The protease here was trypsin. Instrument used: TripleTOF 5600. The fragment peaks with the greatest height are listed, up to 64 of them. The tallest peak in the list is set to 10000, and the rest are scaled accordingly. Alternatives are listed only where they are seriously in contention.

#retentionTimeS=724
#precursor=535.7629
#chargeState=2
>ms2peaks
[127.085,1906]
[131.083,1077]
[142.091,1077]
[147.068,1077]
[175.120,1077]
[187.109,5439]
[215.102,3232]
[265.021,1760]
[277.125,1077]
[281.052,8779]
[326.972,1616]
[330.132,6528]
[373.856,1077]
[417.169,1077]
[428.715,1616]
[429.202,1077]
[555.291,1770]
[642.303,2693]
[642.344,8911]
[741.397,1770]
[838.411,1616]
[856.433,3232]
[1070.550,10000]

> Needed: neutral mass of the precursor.
1069.511 Da, obtained as 2 × (m/z − 1.00728).

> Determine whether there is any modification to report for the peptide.
No reportable modification.

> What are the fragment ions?
175.12	y1
187.11	a2
215.10	b2
330.13	b3
428.72	y8^2+
429.20	b4
555.29	y5
642.34	y6
741.40	y7
838.41	y8-18
856.43	y8

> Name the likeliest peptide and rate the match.
DVDVSATAHR
Match confidence: firm, 99%